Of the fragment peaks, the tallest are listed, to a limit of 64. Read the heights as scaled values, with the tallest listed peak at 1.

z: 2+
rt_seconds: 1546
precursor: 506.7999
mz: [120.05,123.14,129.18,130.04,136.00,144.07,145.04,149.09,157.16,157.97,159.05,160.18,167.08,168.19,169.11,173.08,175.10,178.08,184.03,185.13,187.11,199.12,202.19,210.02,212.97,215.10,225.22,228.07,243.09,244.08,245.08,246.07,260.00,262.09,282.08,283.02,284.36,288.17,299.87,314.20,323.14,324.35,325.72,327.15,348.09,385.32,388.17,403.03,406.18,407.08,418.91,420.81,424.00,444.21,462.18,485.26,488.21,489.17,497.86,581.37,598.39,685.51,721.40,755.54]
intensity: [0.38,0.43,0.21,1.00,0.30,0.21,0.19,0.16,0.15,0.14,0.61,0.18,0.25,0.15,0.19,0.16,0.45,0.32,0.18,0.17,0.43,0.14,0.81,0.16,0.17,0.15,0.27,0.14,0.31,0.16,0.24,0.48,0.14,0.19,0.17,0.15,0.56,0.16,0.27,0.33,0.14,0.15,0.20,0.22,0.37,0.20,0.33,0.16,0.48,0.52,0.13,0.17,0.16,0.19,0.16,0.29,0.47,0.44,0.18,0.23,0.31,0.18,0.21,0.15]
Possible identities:
* [+27.9949]-TLATPAVRR: more likely than not
* T[+27.9949]LATPAVRR: less likely
Source protein: Dihydrolipoamide acetyltransferase component of pyruvate dehydrogenase complex (Dbt, F7EMY8)
Position in protein: 171-179
Species: Rattus norvegicus
Measured neutral mass: 1011.585 Da
Matched peaks under the best match:
130.04 b1
175.10 y1
215.10 a2
243.09 b2
299.87 y5^2
314.20 b3
497.86 prec-18^2
581.37 y5-17
598.39 y5

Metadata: Sample organism: Rattus norvegicus. The study engineers a paralog-selective ligand for the PDZ domains of PSD-95 by fusing a phage-display-selected fibronectin domain (Xph20) to a PDZ-binding motif (ETWV). Biotinylated Xph20-ETWV, a naive-scaffold fusion (Xph0-ETWV) and a non-binding control (mScarlet-I) were used as baits in pull-downs from rat brain lysate, in triplicate, and bound proteins were identified by LC-MS/MS. Sample details: strain: Sprague-Dawley; material: brain lysate pull-down; extract: streptavidin pull-down, in-gel tryptic digest. The digestion used trypsin. Instrument: Orbitrap Fusion Lumos; fragmentation: HCD. Fragment masses are of low resolution, good to about 0.5 m/z.